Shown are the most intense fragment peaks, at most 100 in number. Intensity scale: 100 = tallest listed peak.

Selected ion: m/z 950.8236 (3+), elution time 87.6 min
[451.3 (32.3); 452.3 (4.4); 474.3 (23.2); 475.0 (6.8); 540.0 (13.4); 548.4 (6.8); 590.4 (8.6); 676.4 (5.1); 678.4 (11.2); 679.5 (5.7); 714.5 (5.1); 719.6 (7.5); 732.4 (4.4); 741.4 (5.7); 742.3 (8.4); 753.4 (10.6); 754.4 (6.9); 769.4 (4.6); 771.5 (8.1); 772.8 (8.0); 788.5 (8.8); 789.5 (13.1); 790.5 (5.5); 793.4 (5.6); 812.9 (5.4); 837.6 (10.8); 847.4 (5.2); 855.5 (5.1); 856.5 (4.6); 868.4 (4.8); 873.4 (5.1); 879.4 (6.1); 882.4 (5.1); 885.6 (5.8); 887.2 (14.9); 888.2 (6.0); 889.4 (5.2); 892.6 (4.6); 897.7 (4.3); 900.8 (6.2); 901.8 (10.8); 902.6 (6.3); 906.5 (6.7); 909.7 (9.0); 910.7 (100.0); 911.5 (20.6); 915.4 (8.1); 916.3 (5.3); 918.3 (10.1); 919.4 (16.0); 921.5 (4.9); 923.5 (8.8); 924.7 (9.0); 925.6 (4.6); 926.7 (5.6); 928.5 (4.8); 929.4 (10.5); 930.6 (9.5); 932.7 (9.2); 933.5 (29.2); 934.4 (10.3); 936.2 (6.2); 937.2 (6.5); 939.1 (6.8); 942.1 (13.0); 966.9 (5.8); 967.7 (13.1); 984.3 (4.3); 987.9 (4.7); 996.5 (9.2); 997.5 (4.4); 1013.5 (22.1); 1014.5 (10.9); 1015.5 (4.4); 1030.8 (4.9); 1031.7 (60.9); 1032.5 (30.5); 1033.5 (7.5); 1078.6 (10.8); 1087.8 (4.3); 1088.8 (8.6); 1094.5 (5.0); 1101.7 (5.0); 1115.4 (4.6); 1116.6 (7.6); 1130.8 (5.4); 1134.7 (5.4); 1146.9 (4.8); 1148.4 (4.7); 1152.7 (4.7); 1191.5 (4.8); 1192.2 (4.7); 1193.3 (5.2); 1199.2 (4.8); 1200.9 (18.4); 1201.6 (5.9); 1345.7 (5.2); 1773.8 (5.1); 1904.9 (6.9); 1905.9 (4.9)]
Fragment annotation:
y1	451.3
y3	678.4
y4	793.4
y6^2	474.3
y7	1078.6
y7^2	540.0
y14^2	910.7
y16^2	1031.7
b7	676.4
b8	789.5
b9	918.3
b16^2	837.6
b17^2	887.2
b23^2	1200.9
y12-H2O^2	788.5
b10-H2O	1013.5
y1 13C	452.3
y3 13C	679.5
b8 13C	790.5
b10-H2O 13C	1014.5
Sequence: TTDVTGTIELPEGVEMVMPGDNIK[TMTpro]
How sure: 0.90
Formula: C116[13C]7H205N27[15N]2O43S2
Matched intensity: 40%
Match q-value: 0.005
Precursor neutral mass: 2849.449 Da

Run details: Digestion of the proteins employed trypsin. Fragmentation was carried out by CID, with Orbitrap Fusion Lumos as the instrument. Fragments were measured at unit resolution, so match them within 0.5 m/z.